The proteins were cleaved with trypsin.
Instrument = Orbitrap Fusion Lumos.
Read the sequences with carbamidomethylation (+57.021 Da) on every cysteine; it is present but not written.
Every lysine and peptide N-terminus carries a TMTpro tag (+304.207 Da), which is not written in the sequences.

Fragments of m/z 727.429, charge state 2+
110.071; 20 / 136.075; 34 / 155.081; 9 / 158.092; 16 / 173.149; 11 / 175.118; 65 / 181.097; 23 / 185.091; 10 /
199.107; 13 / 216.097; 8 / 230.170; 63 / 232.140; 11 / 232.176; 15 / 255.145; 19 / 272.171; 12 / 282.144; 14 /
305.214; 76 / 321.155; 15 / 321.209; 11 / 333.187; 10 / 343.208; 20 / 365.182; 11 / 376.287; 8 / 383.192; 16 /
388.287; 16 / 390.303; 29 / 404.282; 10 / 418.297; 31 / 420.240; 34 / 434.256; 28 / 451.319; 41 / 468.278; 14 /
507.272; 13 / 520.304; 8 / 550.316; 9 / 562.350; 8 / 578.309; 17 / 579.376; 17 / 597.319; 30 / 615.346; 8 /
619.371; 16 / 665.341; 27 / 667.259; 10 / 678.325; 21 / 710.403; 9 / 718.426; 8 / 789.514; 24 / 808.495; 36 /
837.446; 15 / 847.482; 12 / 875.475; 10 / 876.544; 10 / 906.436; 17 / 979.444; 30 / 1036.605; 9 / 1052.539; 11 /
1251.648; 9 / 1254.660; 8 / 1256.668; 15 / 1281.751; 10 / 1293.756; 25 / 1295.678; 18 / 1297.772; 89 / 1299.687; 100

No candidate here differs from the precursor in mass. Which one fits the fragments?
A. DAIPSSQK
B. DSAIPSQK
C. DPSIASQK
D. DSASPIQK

Option D, DSASPIQK. The number of matched b and y ions is 4 for A, 7 for B, 4 for C and 9 for D.

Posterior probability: 0.99
Assigned peaks: 305.21 -> tag ion, 420.24 -> b(1)+, 451.32 -> y(1)+, 507.27 -> b(2)+, 550.32 -> a(3)+, 562.35 -> y(2)-NH3+, 578.31 -> b(3)+, 579.38 -> y(2)+, 665.34 -> b(4)+, 718.43 -> precursor-H2O++, 789.51 -> y(4)+, 847.48 -> a(6)+, 875.48 -> b(6)+, 876.54 -> y(5)+